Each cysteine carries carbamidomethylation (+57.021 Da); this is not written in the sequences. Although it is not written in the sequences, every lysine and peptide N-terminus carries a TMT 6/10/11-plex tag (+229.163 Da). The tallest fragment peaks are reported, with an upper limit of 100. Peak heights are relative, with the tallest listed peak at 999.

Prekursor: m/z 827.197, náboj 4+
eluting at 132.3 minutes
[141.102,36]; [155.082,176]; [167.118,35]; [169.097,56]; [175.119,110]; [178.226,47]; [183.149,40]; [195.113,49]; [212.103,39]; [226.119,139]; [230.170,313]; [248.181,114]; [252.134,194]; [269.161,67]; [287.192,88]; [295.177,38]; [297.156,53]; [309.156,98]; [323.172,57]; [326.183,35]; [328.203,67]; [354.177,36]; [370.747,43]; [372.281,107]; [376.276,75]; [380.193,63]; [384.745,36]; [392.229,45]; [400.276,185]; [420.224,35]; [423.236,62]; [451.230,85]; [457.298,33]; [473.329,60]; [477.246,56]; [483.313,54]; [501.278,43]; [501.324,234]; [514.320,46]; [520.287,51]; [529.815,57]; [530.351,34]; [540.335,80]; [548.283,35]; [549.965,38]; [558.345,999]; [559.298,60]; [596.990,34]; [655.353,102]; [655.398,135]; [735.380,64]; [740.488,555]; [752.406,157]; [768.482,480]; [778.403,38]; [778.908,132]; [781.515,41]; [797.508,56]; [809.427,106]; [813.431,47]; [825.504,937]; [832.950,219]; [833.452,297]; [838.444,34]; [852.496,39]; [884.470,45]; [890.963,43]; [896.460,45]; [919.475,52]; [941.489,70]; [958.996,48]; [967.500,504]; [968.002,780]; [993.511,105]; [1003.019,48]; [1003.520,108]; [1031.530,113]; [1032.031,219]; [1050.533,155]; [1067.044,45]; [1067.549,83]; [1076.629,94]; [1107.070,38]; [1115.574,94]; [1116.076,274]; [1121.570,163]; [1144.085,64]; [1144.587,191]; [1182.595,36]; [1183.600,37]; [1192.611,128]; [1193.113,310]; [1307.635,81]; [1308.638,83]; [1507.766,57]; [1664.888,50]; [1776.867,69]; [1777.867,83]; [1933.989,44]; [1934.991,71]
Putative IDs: {"GLTGPIGPPGPAGAPGDKGEAGPSGPPGPTGAR": 0.99}
Modified residues: only the fixed ones
Molecular formula: C139[13C]8H235N39[15N]2O45
Monoisotopic mass: 3304.7570 Da
Intensity explained: 82%
Organism: Mus musculus
Observed mass: 3304.759 Da
Residues whose order the peaks leave open: P15-D17, G19-E20, P27-G28, P29-A32
Fragment annotation: 141.102: int PA-CO; 155.082: int GP; 167.118: int PP-CO; 169.097: int PA; 175.119: y1+; 195.113: int PP; 226.119: int GPA; 230.170: intact tag; 252.134: int GPP; 287.192: b1+; 297.156: int PAGA; 309.156: int GPPG; 323.172: int PGPA; 372.281: a2+; 380.193: int PGPAG; 400.276: b2+; 420.224: int PPGPA; 451.230: int PGPAGA; 473.329: a3+; 477.246: int PPGPAG; 483.313: b3-H2O+; 501.278: y5+; 501.324: b3+; 530.351: a4+; 540.335: b4-H2O+; 558.345: b4+; 655.353: y7+; 655.398: b5+; 735.380: y8-NH3+; 740.488: a6+; 752.406: y8+; 768.482: b6+; 797.508: a7+; 809.427: y9+; 813.431: int PGDKGE; 825.504: b7+; 832.950: y16++; 833.452: y16++ isotope; 884.470: y28+++; 896.460: y10+; 958.996: y19-NH3++; 967.500: y19++; 968.002: y19++ isotope; 993.511: y11+; 1003.019: y20++; 1003.520: y20++ isotope; 1031.530: y21++; 1032.031: y21++ isotope; 1050.533: y12+; 1067.044: y22++; 1067.549: y22++ isotope; 1076.629: b10+; 1107.070: y23-NH3++; 1115.574: y23++; 1121.570: y13+; 1144.085: y24++; 1183.600: y25-H2O++; 1192.611: y25++; 1193.113: y25++ isotope; 1307.635: y15+; 1308.638: y15+ isotope; 1664.888: y16+; 1933.989: y19+; 1934.991: y19+ isotope

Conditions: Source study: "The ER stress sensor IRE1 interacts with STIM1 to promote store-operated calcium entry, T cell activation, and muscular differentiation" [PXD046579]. The analysed material came from Mus musculus. Phosphoproteomic comparison of IRE1 knockout mouse embryonic fibroblasts with knockout cells re-expressing HA-tagged IRE1, grown in 25 mM glucose medium. Biological replicates of both genotypes were TMT-labelled, pooled and analysed in a single multiplexed run after phosphopeptide enrichment. Experimental condition: strain: mouse embryonic fibroblasts; material: cells; medium: 25 mM glucose medium; extract: Fe-NTA phosphopeptide enrichment; mixed genotypes: IRE1 knockout and IRE1 knockout with IRE1-HA re-expression. The enzyme used for digestion was trypsin. Fragmentation: HCD; instrument: Orbitrap Fusion Lumos.